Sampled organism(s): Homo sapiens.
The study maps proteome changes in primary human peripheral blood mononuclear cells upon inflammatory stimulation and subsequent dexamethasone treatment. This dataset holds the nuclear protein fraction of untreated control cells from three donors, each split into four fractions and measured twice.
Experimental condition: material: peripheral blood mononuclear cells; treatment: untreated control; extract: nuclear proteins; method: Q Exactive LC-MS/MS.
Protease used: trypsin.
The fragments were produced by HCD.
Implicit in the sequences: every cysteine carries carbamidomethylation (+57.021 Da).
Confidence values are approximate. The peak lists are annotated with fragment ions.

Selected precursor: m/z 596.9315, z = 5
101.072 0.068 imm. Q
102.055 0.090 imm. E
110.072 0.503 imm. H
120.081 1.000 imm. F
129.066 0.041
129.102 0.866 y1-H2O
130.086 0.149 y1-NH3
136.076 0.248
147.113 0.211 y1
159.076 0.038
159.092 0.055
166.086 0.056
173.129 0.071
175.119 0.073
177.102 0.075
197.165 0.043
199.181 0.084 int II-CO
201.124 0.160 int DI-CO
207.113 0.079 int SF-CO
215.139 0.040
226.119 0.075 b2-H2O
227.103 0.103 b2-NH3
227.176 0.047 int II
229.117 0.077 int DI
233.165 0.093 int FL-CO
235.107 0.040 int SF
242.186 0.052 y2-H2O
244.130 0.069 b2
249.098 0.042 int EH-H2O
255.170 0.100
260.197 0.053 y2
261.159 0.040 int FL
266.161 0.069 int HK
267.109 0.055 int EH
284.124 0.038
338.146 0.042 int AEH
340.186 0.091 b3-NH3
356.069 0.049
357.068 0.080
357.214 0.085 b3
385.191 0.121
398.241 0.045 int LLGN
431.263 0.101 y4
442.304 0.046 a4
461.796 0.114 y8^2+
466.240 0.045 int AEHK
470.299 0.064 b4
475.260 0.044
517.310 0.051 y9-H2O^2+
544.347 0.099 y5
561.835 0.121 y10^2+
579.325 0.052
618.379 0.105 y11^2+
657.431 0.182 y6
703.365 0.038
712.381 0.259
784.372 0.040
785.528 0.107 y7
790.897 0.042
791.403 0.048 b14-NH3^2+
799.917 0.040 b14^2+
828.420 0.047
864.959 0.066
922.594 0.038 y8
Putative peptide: KDIIKFLQEHGSDSFLAEHKLLGNIK
P(correct): 99%
Not ruled out: none
Monoisotopic mass: 2979.6182 Da
Matched intensity: 76%
Bond coverage: 13 of 25
From protein: Peptidyl-prolyl cis-trans isomerase FKBP3 (FKBP3, Q00688)
Position in protein: 23-48
Taxon: Homo sapiens
Order taken from the database: K1-D2, K5-S14, A17-E18, G23-N24